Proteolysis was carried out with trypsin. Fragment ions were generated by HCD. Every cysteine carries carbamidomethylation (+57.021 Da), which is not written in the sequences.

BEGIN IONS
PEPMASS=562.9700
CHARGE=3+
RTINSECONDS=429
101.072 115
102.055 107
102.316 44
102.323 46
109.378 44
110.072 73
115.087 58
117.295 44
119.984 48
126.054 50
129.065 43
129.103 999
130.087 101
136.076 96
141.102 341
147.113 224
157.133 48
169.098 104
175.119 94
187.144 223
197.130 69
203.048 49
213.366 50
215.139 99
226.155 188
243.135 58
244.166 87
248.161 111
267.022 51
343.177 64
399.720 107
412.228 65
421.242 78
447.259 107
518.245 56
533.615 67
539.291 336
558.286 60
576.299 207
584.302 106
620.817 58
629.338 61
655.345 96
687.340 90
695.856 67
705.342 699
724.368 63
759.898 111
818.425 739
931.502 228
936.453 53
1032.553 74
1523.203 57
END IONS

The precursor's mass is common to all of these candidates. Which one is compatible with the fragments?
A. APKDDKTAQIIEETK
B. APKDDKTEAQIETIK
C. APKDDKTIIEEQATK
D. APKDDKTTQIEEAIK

Select C (APKDDKTIIEEQATK).

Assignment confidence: secure
Annotated peaks: 101.072 = Imm-Q | 102.055 = Imm-E | 129.103 = y1-H2O | 130.087 = y1-NH3 | 141.102 = a2 | 147.113 = y1 | 169.098 = b2 | 187.144 = int(TI-CO) | 197.130 = int(TI-H2O) | 215.139 = int(TI) | 226.155 = int(PK) | 243.135 = int(IE) | 248.161 = y2 | 447.259 = y4 | 539.291 = y14+++ | 558.286 = y5-H2O | 576.299 = y5 | 584.302 = int(PKDDK) | 620.817 = b11++ | 629.338 = y11-H2O++ | 655.345 = b6 | 687.340 = y6-H2O | 695.856 = y12++ | 705.342 = y6 | 759.898 = y13++ | 818.425 = y7 | 931.502 = y8 | 1032.553 = y9